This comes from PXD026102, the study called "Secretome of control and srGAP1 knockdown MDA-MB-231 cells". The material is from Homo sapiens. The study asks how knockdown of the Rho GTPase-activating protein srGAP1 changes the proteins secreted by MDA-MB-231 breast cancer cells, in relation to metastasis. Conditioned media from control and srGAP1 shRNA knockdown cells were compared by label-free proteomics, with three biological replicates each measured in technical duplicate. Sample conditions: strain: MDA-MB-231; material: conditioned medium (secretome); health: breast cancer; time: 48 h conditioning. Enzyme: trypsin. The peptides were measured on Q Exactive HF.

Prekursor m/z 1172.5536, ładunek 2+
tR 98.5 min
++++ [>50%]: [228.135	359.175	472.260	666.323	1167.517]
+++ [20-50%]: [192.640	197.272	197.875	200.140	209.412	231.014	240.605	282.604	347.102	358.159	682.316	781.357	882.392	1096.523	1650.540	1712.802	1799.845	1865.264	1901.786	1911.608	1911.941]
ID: (+43.01)-ALMLC(+57.02)EGLFVADVTDFEGWK
Estimated probability: 0.40
Measured neutral mass: 2343.093 Da
Assigned peaks:
| m/z | ion |
|---|---|
| 666.323 | y5 |
| 781.357 | y6 |
| 882.392 | y7 |
| 1167.517 | y10 |
| 1712.802 | y15 |
| 228.135 | b2 |
| 359.175 | b3 |
| 472.260 | b4 |
| 200.140 | a2 |
| 347.102 | C(+57.02)EG internal |